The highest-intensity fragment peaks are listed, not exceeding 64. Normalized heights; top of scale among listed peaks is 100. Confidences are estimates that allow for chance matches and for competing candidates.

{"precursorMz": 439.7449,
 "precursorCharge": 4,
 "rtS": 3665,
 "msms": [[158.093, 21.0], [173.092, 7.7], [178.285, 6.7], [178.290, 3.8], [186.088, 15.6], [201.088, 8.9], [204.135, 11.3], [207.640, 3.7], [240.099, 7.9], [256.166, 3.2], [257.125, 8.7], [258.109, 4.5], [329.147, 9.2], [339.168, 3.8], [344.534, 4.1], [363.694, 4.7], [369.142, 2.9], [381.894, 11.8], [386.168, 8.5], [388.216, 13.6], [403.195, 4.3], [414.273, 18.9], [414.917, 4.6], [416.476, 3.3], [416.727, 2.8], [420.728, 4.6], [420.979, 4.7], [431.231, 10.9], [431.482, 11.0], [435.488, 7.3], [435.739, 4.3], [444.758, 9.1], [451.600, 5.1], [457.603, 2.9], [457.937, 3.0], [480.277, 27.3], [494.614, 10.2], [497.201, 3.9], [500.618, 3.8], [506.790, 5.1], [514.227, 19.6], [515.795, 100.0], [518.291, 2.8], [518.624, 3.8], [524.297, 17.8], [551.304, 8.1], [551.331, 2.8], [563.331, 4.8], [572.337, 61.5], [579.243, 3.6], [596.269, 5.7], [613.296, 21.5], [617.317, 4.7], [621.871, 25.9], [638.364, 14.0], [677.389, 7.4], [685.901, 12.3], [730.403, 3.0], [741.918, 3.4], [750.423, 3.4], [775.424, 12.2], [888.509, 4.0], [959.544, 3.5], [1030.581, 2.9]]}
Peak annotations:
mz,ion
204.14,y_2+
414.27,y_4+
207.64,y_4++
551.33,y_5+
638.36,y_6+
775.42,y_7+
388.22,y_7++
888.51,y_8+
444.76,y_8++
959.54,y_9+
480.28,y_9++
1030.58,y_10+
515.80,y_10++
572.34,y_11++
381.89,y_11+++
621.87,y_12++
414.92,y_12+++
685.90,y_13++
457.60,y_13+++
750.42,y_14++
500.62,y_14+++
524.30,y_15+++
186.09,b_2+
257.13,b_3+
386.17,b_4+
514.23,b_5+
613.30,b_6+
506.79,y_10-H2O++
563.33,y_11-H2O++
677.39,y_13-NH3++
240.10,b_3-NH3+
369.14,b_4-NH3+
497.20,b_5-NH3+
596.27,b_6-NH3+
158.09,a_2+
435.49,precursor-NH3++++
173.09,internal-AE-CO
201.09,internal-AE
256.17,internal-LAA
258.11,internal-EQ
329.15,internal-AEQ
435.74,precursor-NH3++++ isotope
457.94,y_13+++ isotope
Candidates: {"NAAEQVLAALHSHPLGK": 0.99}
Modifications: none
Formula: C77H126N24O23
Error: +4.4 ppm
Protein match: Carbamoyl dehydratase HypE (hypE, P24193)
Protein positions: 282-298
Measured neutral mass: 1754.950 Da

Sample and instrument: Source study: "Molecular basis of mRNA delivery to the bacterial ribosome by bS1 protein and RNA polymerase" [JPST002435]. The sample was sourced from Escherichia coli. Sample details: fraction: peptide SEC fraction 9. enzyme=trypsin. Precursors were fragmented using HCD; instrument: Orbitrap Fusion Lumos.